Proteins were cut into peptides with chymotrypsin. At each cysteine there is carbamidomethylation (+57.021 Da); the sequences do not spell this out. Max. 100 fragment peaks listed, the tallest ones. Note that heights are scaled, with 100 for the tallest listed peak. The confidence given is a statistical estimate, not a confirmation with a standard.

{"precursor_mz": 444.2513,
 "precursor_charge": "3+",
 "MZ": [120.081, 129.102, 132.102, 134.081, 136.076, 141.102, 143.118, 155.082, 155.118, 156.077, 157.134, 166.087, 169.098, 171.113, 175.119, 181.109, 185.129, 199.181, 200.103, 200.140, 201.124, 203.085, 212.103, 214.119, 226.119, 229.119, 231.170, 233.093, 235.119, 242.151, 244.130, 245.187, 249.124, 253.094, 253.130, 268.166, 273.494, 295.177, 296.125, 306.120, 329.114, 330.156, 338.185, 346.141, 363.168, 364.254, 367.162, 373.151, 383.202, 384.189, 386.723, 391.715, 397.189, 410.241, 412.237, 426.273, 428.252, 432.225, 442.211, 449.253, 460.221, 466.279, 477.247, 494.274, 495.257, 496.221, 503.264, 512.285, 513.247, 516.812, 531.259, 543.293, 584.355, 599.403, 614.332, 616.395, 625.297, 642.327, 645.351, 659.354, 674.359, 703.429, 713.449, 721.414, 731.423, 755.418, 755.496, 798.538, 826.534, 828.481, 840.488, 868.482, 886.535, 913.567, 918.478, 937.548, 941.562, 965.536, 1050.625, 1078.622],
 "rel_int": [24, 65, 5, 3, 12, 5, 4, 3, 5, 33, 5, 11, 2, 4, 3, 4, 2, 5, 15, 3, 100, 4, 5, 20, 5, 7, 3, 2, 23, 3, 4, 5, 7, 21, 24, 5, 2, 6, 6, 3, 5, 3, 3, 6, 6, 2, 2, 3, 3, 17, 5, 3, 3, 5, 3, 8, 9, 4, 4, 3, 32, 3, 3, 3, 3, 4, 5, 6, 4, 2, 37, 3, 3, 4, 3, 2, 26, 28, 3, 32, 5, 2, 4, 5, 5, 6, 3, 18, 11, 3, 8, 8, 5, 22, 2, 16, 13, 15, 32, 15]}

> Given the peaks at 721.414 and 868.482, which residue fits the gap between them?
The residue matching the gap of 147.068 is phenylalanine (F), residue mass 147.068.

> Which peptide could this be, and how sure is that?
HDAKIRFPLPH (prob. 0.99)

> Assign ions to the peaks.
156.077: y1; 1050.625: a9; 253.130: y2; 120.081: immonium F; 235.119: y2-H2O; 253.094: b2; 965.536: b8; 1078.622: b9; 840.488: a7; 868.482: b7; 721.414: b6; 306.120: b3-H2O

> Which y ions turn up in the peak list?
y1 and y2.

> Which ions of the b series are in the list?
b2, b6, b7, b8 and b9.

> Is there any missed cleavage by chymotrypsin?
Zero missed sites.

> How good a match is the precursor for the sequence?
A theoretical m/z of 444.2508 puts the error at +1.1 ppm.